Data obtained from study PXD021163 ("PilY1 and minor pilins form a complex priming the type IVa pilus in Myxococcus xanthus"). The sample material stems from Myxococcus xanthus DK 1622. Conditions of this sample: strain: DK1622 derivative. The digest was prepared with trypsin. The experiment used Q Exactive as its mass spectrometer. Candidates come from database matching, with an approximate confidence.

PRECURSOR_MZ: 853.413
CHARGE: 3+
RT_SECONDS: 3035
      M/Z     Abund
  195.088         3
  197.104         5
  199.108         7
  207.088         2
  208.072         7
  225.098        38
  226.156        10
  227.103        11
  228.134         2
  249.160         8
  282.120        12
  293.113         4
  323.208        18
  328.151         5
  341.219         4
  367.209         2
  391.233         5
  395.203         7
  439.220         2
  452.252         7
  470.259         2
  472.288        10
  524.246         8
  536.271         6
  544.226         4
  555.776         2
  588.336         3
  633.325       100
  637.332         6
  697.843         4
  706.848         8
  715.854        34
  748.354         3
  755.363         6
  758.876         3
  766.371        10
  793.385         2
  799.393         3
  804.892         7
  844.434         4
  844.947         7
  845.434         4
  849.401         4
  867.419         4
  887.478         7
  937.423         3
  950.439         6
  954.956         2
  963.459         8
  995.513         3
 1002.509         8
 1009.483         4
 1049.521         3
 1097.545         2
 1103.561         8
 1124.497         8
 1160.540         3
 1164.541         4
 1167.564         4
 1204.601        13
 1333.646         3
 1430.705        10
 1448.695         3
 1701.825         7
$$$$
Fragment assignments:
m/z 195.088: int HG
m/z 197.104: a2+
m/z 207.088: b2-H2O+
m/z 225.098: b2+
m/z 226.156: int PK
m/z 228.134: int NL
m/z 282.120: b3+
m/z 293.113: y2-H2O+
m/z 323.208: int PPK
m/z 367.209: a4+
m/z 395.203: b4+
m/z 439.220: y3+
m/z 452.252: int PPKE
m/z 524.246: b5+
m/z 536.271: y4+
m/z 555.776: b10++
m/z 633.325: y5+
m/z 637.332: b6+
m/z 697.843: b13++
m/z 715.854: y13-H2O++
m/z 748.354: y6+
m/z 755.363: b14++
m/z 766.371: b7+
m/z 804.892: b15++
m/z 849.401: y7+
m/z 867.419: b8+
m/z 950.439: y8+
m/z 954.956: b18-NH3++
m/z 963.459: b18++
m/z 995.513: b9+
m/z 1009.483: y18-NH3++
m/z 1049.521: y9+
m/z 1164.541: y10+
m/z 1167.564: b11+
m/z 1448.695: y13+
Interpretation: SHGLELETKN[+0.9840]GNLDVTTDPPKEY (confident, 99%)
Mods: deamidation on N10
Cleavages seen: 18 of 22
Protein: Uncharacterized protein (MXAN_5046, Q1D2C2)
Taxon: Myxococcus xanthus